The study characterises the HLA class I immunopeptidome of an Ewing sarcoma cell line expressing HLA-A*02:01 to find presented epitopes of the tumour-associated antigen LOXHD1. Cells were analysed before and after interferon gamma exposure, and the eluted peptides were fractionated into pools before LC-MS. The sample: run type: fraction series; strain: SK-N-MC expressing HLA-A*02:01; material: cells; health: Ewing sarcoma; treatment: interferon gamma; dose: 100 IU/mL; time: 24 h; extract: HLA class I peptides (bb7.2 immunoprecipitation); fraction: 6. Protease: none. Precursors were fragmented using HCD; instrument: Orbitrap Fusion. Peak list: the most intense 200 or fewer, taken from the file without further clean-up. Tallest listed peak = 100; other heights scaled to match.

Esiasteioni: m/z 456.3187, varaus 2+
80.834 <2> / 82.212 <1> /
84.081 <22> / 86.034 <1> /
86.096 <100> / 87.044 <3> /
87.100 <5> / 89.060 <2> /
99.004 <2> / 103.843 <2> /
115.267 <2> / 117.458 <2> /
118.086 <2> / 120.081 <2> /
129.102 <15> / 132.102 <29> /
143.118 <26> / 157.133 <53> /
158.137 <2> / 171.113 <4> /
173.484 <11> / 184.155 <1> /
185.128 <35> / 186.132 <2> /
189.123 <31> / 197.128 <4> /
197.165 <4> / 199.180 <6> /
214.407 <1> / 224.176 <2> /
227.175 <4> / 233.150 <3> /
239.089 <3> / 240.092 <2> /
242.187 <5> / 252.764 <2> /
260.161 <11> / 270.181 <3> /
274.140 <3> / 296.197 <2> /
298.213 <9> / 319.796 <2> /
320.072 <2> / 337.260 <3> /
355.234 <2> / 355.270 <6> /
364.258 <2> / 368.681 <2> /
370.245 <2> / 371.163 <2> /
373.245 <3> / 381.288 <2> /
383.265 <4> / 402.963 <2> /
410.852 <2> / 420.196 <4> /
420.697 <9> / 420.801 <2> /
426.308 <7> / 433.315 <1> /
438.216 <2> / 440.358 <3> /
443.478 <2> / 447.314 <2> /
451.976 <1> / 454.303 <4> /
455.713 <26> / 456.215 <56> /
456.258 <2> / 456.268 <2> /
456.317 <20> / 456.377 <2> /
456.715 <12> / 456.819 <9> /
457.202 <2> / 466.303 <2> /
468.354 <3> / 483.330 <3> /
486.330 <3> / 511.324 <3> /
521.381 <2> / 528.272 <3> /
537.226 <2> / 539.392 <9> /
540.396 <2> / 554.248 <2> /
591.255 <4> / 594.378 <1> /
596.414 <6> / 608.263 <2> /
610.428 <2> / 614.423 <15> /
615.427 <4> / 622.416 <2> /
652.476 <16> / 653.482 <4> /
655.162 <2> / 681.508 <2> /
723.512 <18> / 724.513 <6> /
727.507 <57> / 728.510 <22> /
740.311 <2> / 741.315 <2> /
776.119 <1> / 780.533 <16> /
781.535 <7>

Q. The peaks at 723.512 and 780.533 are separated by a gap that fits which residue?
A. The gap equals 57.021 and corresponds to glycine (G), which has a residue mass of 57.021.

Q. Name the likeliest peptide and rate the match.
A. {"ALLKLLAGL": "98%"}

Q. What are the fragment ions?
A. 132.10 y1; 189.12 y2; 260.16 y3; 373.25 y4; 486.33 y5; 614.42 y6; 727.51 y7; 364.26 y7^2+; 420.80 y8^2+; 185.13 b2; 298.21 b3; 426.31 b4; 539.39 b5; 652.48 b6; 723.51 b7; 780.53 b8; 171.11 y2-18; 355.23 y4-18; 521.38 b5-18; 157.13 a2; 447.31 prec-18^2+; 456.32 prec^2+; 199.18 internal-LL-28; 227.18 internal-LL; 242.19 internal-LK; 355.27 internal-LLK; 468.35 internal-LLKL; 84.08 immonium K-17; 86.10 immonium L/I; 87.10 immonium L/I isotope; 158.14 a2 isotope; 186.13 b2 isotope; 456.82 prec^2+ isotope; 540.40 b5 isotope; 615.43 y6 isotope; 653.48 b6 isotope; 724.51 b7 isotope; 728.51 y7 isotope; 781.54 b8 isotope

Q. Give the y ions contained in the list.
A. y1, y2, y3, y4, y5, y6, y7 and y8.

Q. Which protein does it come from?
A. Selenide, water dikinase 2 (SEPHS2, Q99611), residues 68 to 76.

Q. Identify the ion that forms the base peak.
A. The annotation at m/z 86.096 is immonium L/I, which stands for the immonium ion of leucine or isoleucine.

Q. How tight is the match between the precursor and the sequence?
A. theoretical_mz=456.3180; error=+1.4 ppm.